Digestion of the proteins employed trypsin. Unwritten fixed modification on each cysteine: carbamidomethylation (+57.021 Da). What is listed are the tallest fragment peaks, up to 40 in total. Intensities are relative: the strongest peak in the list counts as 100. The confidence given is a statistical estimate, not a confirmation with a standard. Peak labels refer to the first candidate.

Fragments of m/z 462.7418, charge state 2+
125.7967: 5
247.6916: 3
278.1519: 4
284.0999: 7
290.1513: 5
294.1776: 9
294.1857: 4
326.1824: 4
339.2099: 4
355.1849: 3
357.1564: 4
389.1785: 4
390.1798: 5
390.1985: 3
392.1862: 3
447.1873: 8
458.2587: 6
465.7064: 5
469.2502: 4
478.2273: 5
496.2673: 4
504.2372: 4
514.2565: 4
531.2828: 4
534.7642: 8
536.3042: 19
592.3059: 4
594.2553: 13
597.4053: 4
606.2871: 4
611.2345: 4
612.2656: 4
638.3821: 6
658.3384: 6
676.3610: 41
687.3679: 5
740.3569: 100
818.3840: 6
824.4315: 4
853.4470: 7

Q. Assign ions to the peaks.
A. 294.18 y2 +FK; 536.30 y4 +IE; 740.36 y6 +GM[+15.9949]; 853.45 y7 +I; 389.18 b4; 676.36 y6-CH4SO; 390.20 internal-IEF; 447.19 internal-GM[+15.9949]IE

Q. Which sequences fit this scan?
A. AIGM[+15.9949]IEFK
Match confidence: good

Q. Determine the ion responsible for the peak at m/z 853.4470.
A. That peak, m/z 853.4470, is y7: the last 7 residues (IGMIEFK), charge 1+.

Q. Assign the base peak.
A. m/z: 740.3569 | Ion: y6 | Description: the last 6 residues (GMIEFK), charge 1+

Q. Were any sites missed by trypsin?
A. Missed cleavages: none.